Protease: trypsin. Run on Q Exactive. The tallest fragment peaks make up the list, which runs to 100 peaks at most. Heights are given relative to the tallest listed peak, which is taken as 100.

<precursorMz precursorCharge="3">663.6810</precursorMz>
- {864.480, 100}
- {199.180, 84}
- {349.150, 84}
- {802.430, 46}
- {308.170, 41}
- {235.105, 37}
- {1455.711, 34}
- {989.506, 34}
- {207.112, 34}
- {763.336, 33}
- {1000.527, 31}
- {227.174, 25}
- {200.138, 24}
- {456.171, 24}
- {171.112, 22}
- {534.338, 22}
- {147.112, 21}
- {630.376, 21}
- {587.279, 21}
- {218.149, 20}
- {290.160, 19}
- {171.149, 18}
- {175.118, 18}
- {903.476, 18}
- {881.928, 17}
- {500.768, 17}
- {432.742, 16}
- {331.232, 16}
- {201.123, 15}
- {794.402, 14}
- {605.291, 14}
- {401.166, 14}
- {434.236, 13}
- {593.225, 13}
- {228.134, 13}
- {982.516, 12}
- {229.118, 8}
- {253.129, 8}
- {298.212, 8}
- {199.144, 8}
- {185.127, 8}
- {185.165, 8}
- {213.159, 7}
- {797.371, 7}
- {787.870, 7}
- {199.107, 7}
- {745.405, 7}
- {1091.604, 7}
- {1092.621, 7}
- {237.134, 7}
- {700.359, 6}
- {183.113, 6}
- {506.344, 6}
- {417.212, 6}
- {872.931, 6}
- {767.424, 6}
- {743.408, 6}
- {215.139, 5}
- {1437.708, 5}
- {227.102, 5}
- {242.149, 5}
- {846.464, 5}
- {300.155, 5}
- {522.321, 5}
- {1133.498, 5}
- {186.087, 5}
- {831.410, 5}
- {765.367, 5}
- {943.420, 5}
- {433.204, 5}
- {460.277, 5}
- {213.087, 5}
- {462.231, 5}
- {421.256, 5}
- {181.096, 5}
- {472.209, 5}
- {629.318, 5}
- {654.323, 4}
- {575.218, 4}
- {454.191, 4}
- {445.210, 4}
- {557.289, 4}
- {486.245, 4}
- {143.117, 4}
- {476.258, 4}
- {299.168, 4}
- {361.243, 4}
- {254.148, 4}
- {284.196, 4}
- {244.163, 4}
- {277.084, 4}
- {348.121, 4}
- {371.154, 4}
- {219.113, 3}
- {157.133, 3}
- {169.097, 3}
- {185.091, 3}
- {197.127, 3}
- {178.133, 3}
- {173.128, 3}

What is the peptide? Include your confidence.
- LIAVHPENDPTGDGLEIAK | firm, 99%

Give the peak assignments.
y1 at 147.112, a2 at 199.180, y2-H2O at 200.138, y2-NH3 at 201.123, y2 at 218.149, b2 at 227.174, int. IAV at 284.196, b3 at 298.212, int. GLE at 300.155, int. AVH at 308.170, y3 at 331.232, int. DPTG at 371.154, int. IAVH at 421.256, int. PEND at 456.171, y4 at 460.277, b9-H2O++ at 486.245, y10++ at 500.768, a5 at 506.344, b5 at 534.338, y6 at 630.376, y7 at 745.405, y15-H2O++ at 787.870, y8 at 802.430, y17-H2O++ at 872.931, y17++ at 881.928, y9 at 903.476, y10-H2O at 982.516, b9 at 989.506, y10 at 1000.527

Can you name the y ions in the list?
y1, y2, y3, y4, y6, y7, y8, y9, y10 and y17.

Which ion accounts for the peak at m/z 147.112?
Ion y1 is the peak at m/z 147.112: the last residue (K), charge 1+.

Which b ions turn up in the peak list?
b2, b3, b5 and b9.

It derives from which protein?
Acetohydroxy-acid reductoisomerase (PANT1444_LOCUS11805, A0A7S0ERF5), residues 176 to 194.